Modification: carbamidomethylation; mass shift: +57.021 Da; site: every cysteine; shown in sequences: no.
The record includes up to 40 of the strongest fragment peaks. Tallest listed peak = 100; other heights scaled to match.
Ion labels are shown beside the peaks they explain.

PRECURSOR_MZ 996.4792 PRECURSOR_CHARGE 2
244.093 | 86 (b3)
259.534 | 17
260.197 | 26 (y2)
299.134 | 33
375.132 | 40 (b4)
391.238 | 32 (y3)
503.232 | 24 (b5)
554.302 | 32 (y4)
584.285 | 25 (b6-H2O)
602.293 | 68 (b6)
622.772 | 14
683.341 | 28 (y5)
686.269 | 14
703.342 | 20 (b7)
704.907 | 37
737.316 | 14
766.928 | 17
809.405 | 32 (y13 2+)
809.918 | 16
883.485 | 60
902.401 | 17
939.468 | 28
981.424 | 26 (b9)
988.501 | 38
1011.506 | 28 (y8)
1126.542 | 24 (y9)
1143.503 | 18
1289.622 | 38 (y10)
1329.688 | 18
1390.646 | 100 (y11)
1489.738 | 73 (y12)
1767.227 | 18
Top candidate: DAGMKVTYDEAKEYMLK (99%)
PTMs: none
Elemental formula: C87H138N20O29S2
Precursor error: +2.9 ppm
Bonds covered: 11 of 16
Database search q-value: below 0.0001
From protein: Oligopeptidase F (BATR1942_03410, A0ABM5LV82)
Observed mass: 1990.944 Da
Order not fixed by the main ion series: D1-G3, E10-K12, L16-K17

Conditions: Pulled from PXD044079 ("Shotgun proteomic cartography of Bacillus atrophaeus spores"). Source organism: Bacillus atrophaeus ATCC 9372. Recorded for this sample: strain: ATCC 9372; material: spores; extract: SDS-PAGE single band, trypsin digest. The digesting enzyme was trypsin. Acquisition instrument: Q Exactive HF.